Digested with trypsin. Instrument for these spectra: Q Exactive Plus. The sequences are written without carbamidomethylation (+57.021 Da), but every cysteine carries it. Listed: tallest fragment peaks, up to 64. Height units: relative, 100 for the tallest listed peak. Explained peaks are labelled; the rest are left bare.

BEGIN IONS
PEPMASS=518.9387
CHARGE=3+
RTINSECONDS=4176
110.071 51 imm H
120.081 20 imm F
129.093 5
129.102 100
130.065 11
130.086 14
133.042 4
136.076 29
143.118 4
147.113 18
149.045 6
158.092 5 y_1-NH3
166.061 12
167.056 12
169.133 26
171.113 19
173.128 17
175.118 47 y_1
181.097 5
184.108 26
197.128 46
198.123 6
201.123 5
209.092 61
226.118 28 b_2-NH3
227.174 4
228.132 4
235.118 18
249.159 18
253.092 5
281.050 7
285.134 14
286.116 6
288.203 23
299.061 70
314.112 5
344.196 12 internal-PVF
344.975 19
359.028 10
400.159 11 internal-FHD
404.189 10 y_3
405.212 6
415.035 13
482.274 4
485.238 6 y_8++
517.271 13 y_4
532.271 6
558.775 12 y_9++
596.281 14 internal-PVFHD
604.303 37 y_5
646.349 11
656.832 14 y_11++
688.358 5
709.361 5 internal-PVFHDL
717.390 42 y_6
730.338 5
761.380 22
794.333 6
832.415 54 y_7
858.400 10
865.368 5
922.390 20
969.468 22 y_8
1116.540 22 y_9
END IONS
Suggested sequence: NKPVFHDLSLNDR (99%)
Elemental formula: C68H107N21O21 | Bond coverage: 9 of 12 | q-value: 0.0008 | Precursor neutral mass: 1553.794 Da | Specificity: one end was not made by the enzyme | Residues whose order the peaks leave open: N1-K2, P3-V4, N11-D12